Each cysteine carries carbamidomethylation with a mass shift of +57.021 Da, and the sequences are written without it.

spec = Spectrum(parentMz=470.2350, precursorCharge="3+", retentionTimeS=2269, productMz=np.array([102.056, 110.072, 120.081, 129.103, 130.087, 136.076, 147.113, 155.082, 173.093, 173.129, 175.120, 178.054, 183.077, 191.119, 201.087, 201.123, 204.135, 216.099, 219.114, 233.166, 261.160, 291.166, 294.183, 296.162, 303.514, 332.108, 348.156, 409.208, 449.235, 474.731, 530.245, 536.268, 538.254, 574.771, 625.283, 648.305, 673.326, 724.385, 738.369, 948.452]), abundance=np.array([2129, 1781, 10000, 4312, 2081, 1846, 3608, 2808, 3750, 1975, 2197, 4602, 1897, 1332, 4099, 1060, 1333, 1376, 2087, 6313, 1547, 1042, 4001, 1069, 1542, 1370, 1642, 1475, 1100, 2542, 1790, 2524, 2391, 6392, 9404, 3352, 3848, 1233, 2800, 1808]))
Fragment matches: y1 = 147.113 | y2 = 204.135 | y3 = 291.166 | y5 = 449.235 | y6 = 536.268 | y7 = 673.326 | y9 = 948.452 | y9^2+ = 474.731 | y11^2+ = 574.771 | y12^2+ = 648.305 | b2 = 261.160 | y1-18 = 129.103 | y1-17 = 130.087 | y10-18^2+ = 530.245 | a2 = 233.166 | int. AE-28 = 173.093 | int. AE-18 = 183.077 | int. FA-28 = 191.119 | int. AE = 201.087 | int. FA = 219.114 | int. FAE = 348.156 | imm. E = 102.056 | imm. H = 110.072 | imm. F = 120.081
What it could be: {"IFAEFQHSASSGK": 0.99}
Modified residues: none | Calculated monoisotopic mass: 1407.6783 Da | Intensity explained: 64% | Bond coverage: 9 of 12 | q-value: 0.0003 | From protein: 2-oxoglutarate dehydrogenase E1 component (odhA, A0ABT6TET2) | Position in protein: 269-281

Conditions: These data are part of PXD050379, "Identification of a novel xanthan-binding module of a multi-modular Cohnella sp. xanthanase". The analysed material came from Cohnella sp. Sample conditions: strain: 56 VKM B-36720; genome: JAZDQE000000000; material: culture supernatant (secretome); extract: in-gel tryptic digest. The protease here was trypsin. Recorded with HCD fragmentation (instrument: Q Exactive HF).